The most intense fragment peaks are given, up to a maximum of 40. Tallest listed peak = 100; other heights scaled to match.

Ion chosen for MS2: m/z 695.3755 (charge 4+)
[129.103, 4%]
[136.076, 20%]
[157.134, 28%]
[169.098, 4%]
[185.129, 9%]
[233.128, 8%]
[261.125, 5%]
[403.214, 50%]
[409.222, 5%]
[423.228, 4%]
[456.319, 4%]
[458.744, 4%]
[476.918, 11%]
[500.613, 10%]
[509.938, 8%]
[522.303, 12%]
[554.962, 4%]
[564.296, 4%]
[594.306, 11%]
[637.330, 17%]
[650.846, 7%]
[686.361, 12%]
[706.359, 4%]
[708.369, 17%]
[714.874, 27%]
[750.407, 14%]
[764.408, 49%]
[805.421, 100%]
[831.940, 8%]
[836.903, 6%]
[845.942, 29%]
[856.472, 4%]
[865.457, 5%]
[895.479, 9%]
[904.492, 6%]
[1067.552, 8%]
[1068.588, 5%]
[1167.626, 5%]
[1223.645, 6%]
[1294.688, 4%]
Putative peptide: ALPYTNGPIHIGHLAGVYVPADIYAR
Confidence: probable, 90%
Could also be: none
PTMs: none
Chemical formula: C130H196N34O34
Calculated mass: 2777.4653 Da
Error: +2.7 ppm
Matched intensity: 68%
Bond coverage: 12 of 25
Protein match: Methionine--tRNA ligase (metG, F0RBD4)
Residues: 16-41
Species: Cellulophaga lytica
Specificity: one end was not made by the enzyme
Residues whose order the peaks leave open: A1-L2, P3-Y4, T5-H13, G16-V17, Y24-R26
What each peak is: immonium Y at 136.076, a2 at 157.134, PA internal at 169.098, b2 at 185.129, PY-CO internal at 233.128, PY internal at 261.125, y7++ at 403.214, y3 at 409.222, y4 at 522.303, y5 at 637.330, b13++ at 686.361, y6 at 708.369, y14-NH3++ at 764.408, y7 at 805.421, b17++ at 856.472, y24+++ at 865.457, y8 at 904.492, y9 at 1067.552, y22++ at 1167.626, y11 at 1223.645, y12 at 1294.688

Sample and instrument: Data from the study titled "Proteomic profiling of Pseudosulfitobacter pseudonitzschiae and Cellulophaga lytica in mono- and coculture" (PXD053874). The study's record names Cellulophaga lytica and Pseudosulfitobacter pseudonitzschiae. Sample conditions: material: cells from agar colonies; medium: RMAR agar (1.2% agar). Protease: trypsin. Spectra were recorded on Orbitrap Exploris 480 using HCD fragmentation.